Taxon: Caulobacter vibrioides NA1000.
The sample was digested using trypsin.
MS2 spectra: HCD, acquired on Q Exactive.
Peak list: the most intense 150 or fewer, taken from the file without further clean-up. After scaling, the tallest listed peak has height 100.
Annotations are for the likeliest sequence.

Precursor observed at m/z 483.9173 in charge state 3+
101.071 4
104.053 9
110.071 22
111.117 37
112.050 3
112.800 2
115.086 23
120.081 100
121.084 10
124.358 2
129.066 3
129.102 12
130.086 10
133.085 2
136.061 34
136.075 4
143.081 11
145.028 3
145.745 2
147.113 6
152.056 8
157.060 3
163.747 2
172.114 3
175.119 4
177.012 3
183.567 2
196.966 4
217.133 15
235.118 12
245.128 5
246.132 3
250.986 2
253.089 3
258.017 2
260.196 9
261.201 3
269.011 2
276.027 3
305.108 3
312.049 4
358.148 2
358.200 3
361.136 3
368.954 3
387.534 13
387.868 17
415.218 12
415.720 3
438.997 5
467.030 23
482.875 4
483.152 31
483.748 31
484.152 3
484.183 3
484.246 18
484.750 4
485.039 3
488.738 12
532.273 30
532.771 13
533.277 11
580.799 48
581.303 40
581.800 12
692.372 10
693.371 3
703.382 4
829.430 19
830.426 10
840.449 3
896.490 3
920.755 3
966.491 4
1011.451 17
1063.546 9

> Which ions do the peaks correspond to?
175.119 y1 +R, 692.372 y5, 829.430 y6 +H, 415.218 y6(2+), 966.491 y7 +H, 1063.546 y8 +P, 532.273 y8(2+), 580.799 y9(2+) +P, 387.534 y9(3+), 143.081 b2 +AA, 115.086 a2, 217.133 int FP-CO, 235.118 int PH, 245.128 int FP, 101.071 imm(Q), 110.071 imm(H), 120.081 imm(F), 121.084 imm(F) M+1, 387.868 y9(3+) M+1, 415.720 y6(2+) M+1, 532.771 y8(2+) M+1, 533.277 y8(2+) M+2, 581.303 y9(2+) M+1, 581.800 y9(2+) M+2, 693.371 y5 M+1, 830.426 y6 M+1

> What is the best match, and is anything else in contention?
AAFPPHHEQFLR
Reliability: 0.99